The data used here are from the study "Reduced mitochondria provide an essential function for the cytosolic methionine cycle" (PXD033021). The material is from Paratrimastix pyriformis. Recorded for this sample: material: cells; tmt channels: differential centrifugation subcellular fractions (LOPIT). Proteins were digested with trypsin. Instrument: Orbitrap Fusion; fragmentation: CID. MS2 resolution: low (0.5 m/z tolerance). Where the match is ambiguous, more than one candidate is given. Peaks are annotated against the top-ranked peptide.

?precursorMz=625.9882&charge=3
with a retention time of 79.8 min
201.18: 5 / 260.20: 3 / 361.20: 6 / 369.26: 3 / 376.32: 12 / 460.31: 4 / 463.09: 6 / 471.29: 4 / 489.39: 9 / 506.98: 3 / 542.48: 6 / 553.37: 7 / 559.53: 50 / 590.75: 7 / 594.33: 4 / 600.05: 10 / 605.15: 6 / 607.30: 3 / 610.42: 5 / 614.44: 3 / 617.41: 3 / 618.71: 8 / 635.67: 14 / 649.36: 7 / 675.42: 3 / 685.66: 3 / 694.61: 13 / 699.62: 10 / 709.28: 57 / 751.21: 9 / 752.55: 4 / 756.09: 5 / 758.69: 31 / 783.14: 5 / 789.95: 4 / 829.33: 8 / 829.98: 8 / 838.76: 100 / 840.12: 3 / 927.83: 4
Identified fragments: 376.32 [y1 +K[+229.1629]] | 489.39 [y2 +I] | 675.42 [y4 +GE] | 506.98 [y7^2 +AHE] | 542.48 [y8^2 +A] | 600.05 [y9^2 +D] | 635.67 [y10^2 +A] | 709.28 [y11^2 +F] | 758.69 [y12^2 +V] | 838.76 [y13^2 +C[+57.0215]] | 559.53 [y13^3] | 201.18 [b2 +TV] | 361.20 [b3 +C[+57.0215]] | 460.31 [b4 +V] | 607.30 [b5 +F] | 694.61 [b13^2] | 751.21 [b14^2 +I] | 829.33 [y13-H2O^2]
Peptide matches:
* TVC[+57.0215]VFADAAHEGEIK[+229.1629] [99%]
PTMs: carbamidomethylation on C3 and a TMT 6/10/11-plex tag on K15 | Formula: C79[13C]4H131N20[15N]O26S | Mass error: +1.5 ppm | Explained intensity: 76% | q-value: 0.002